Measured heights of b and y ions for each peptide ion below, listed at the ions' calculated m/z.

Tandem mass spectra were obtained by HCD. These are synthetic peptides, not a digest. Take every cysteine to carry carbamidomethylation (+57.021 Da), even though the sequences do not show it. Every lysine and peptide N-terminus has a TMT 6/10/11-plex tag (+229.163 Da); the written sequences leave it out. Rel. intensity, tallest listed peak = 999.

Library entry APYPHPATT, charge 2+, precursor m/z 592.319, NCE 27
221.113,80 "y2"; 301.207,90 "b1"; 389.203,529 "y4"; 398.221,290 "b5^2+"
446.748,80 "b6^2+"; 482.266,400 "b7^2+"; 532.790,170 "b8^2+"; 561.323,330 "b3"
623.315,50 "y6"; 658.376,40 "b4"; 795.435,999 "b5"; 883.431,40 "y8"

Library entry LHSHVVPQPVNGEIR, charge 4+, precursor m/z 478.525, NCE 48
175.119,310 "y1"; 240.660,30 "b2^2+"; 284.176,30 "b3^2+"; 288.203,350 "y2"
343.254,190 "b1"; 352.706,999 "b4^2+"; 402.240,549 "b5^2+"; 417.246,10 "y3"
451.774,190 "b6^2+"; 474.267,90 "y4"; 480.313,290 "b2"; 567.345,340 "b3"
588.310,330 "y5"; 687.378,60 "y6"; 704.404,200 "b4"; 784.431,40 "y7"
803.473,70 "b5"; 902.541,30 "b6"

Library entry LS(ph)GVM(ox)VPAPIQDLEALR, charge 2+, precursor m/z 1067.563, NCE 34
175.119,470 "y1"; 288.203,220 "y2"; 343.254,739 "b1"; 359.240,420 "y3"
488.283,90 "y4"; 510.253,310 "b2"; 527.798,10 "y9^2+"; 567.274,70 "b3"
601.367,969 "y5"; 611.843,20 "y11^2+"; 661.377,10 "y12^2+"; 666.343,470 "b4"
716.394,150 "y6"; 784.429,10 "y14^2+"; 813.378,210 "b5"; 844.452,90 "y7"
912.446,350 "b6"; 957.536,20 "y8"; 1054.589,310 "y9"; 1080.536,120 "b8"
1125.626,60 "y10"; 1222.679,999 "y11"; 1290.673,20 "b10"; 1321.747,180 "y12"
1468.783,50 "y13"; 1624.873,60 "y15"

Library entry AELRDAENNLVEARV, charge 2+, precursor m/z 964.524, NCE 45
274.187,90 "y2"; 301.207,549 "b1"; 345.224,699 "y3"; 430.250,999 "b2"
474.267,170 "y4"; 507.775,150 "b7^2+"; 543.334,270 "b3"; 564.796,200 "b8^2+"
621.817,969 "b9^2+"; 678.359,230 "b10^2+"; 699.435,120 "b4"; 727.894,110 "b11^2+"
792.415,70 "b12^2+"; 814.462,210 "b5"; 914.505,120 "y8"; 1014.542,70 "b7"
1114.585,210 "y10"; 1128.585,90 "b8"; 1229.612,80 "y11"; 1242.628,230 "b9"

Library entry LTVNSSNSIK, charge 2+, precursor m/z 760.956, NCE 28
343.254,999 "b1"; 376.276,969 "y1"; 444.302,549 "b2"; 489.360,220 "y2"
543.370,639 "b3"; 576.392,280 "y3"; 657.413,330 "b4"; 690.435,180 "y4"
744.445,180 "b5"; 777.467,280 "y5"; 831.477,170 "b6"; 864.499,440 "y6"
978.542,729 "y7"; 1032.552,420 "b8"; 1077.610,480 "y8"; 1145.636,400 "b9"
1178.658,819 "y9"